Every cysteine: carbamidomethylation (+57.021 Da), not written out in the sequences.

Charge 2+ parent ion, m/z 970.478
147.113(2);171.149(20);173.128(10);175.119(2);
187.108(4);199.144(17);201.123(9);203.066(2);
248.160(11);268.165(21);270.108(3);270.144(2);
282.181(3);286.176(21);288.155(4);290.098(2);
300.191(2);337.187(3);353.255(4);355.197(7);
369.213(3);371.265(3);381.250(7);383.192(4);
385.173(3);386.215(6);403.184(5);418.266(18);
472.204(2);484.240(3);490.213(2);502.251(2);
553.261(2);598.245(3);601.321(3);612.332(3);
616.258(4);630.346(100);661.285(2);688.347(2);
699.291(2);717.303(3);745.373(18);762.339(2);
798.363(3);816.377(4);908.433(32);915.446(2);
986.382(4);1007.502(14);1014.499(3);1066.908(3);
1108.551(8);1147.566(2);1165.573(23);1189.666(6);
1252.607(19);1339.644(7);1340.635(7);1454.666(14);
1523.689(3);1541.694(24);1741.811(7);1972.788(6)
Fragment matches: 630.346: y6+; 908.433: y8+; 1541.694: y15+; 1165.573: y11+; 268.165: b3-H2O+; 286.176: b3+; 171.149: a2+; 1252.607: y12+; 418.266: y4+; 745.373: y7+; 199.144: b2+; 1454.666: y14+; 1007.502: y9+; 248.160: y2+; 173.128: internal SL-CO; 201.123: internal SL; 1108.551: y10+; 1741.811: y17+; 1339.644: y13+; 381.250: b4-H2O+; 403.184: internal SLSD; 187.108: internal VS; 288.155: internal SLS; 383.192: internal PDGI; 484.240: internal PDGIT; 612.332: y6-H2O+; 282.181: internal VSL-H2O; 1523.689: y15-H2O+; 270.108: internal PDG; 601.321: b6+; 147.113: y1+; 270.144: internal SLS-H2O; 300.191: internal VSL; 915.446: b10-H2O+; 203.066: internal SD; 1147.566: y11-H2O+; 290.098: internal SDS; 762.339: y15-H2O++; 688.347: b7+
Peptide: VVSLSDSSGTVYDPDGITK
P(correct): 0.99
Alternative assignments: nothing close
Calculated monoisotopic mass: 1938.9422 Da
Cleavages seen: 15 of 18
Source protein: Glutamate dehydrogenase (NEMVEDRAFT_v1g227888, A7RFX2)
Organism: Nematostella vectensis

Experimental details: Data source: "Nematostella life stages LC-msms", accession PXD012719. The origin of the sample is Nematostella vectensis. Digestion was done with trypsin. Acquired on Q Exactive. Multiply charged fragments may be listed at their singly charged m/z, since the data were charge-deconvoluted.